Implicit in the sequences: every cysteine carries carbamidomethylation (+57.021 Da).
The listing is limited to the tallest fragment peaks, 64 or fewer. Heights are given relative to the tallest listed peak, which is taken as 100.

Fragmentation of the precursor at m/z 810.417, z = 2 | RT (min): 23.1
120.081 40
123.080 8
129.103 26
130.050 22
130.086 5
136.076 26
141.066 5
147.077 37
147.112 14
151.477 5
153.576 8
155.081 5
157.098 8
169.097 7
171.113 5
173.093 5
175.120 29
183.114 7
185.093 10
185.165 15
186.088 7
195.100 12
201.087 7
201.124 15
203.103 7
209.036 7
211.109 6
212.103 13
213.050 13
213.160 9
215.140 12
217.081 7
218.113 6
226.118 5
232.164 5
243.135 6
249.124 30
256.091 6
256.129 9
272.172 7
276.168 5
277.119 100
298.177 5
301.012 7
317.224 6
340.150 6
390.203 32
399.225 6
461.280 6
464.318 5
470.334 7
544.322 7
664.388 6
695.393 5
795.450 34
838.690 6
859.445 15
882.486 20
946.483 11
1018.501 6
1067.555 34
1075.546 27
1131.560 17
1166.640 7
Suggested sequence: FELVGQSPAM[+15.9949]QQLR (firm)
Modifications: oxidation on M10; Chemical formula: C70H114N20O22S; Calculated mass: 1618.8137 Da; Explained intensity: 41%; Organism: Nitrospira moscoviensis; Stretches of unproven order: F1-E2, G5-Q6, P8-M10, Q11-L13
Fragment ions: b2 at 277.119, imm. F at 120.081, y7-CH4SO at 795.450, b3 at 390.203, a2 at 249.124, y1 at 175.120, y8-CH4SO at 882.486, y10 at 1131.560, y7 at 859.445, y8 at 946.483, SPA internal at 256.129, y4 at 544.322, ELVG internal at 399.225

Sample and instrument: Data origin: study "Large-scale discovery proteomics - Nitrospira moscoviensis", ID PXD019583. This sample is of Nitrospira moscoviensis origin. Soluble proteins: bead/sonication lysis, TCA precipitation, urea, DTT/IAM, trypsin, high pH RP fractionation (8 fractions). Membranes: French press, ultracentrifugation, DDM solubilisation, LysC/trypsin/chymotrypsin digests, Oasis HLB. Nano-LC DDA on Q Exactive Plus, duplicate injections. Sample details: strain: M-1; genome: NZ_CP011801.1; material: cells; medium: NOB mineral salts medium with nitrite; setting: membrane bioreactor, steady state; extract: membrane protein fraction (DDM solubilised). Digestion: trypsin.